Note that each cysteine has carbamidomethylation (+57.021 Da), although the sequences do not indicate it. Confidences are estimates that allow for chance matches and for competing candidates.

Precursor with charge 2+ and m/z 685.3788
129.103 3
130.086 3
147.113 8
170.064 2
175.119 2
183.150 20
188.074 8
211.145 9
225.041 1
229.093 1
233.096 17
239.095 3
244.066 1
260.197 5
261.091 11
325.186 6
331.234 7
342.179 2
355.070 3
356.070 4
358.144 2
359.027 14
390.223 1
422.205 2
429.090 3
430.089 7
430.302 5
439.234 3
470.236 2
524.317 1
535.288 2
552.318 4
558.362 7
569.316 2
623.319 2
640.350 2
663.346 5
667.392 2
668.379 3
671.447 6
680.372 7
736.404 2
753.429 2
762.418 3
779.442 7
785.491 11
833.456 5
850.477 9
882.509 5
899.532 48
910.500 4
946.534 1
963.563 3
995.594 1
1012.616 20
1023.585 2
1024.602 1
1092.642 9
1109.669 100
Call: MEPLNNLQVAIK (near certain, 99%)
Mods: none | Monoisotopic mass: 1368.7435 Da | Error: -0.3 ppm | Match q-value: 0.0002 | Order not fixed by the main ion series: M1-E2
What each peak is: 129.103: y1-H2O; 130.086: y1-NH3; 147.113: y1; 183.150: int(PL-CO); 211.145: int(PL); 229.093: int(NN); 233.096: a2; 260.197: y2; 261.091: b2; 325.186: int(PLN); 331.234: y3; 342.179: int(LNN); 358.144: b3; 430.302: y4; 470.236: int(NNLQ); 552.318: int(PLNNL); 558.362: y5; 671.447: y6; 680.372: int(PLNNLQ); 785.491: y7; 882.509: y8-NH3; 899.532: y8; 995.594: y9-NH3; 1012.616: y9; 1092.642: y10-NH3; 1109.669: y10

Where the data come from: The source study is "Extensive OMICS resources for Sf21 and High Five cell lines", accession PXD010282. Species listed for the study: Spodoptera frugiperda and Trichoplusia ni. Experimental condition: strain: High Five; material: cells; extract: tryptic peptides, high pH reversed-phase prefractionated; method: MaxQuant Andromeda peak list, HCD FTMS. The protease here was trypsin. Fragments with a clear isotope pattern were recalculated as singly charged ions.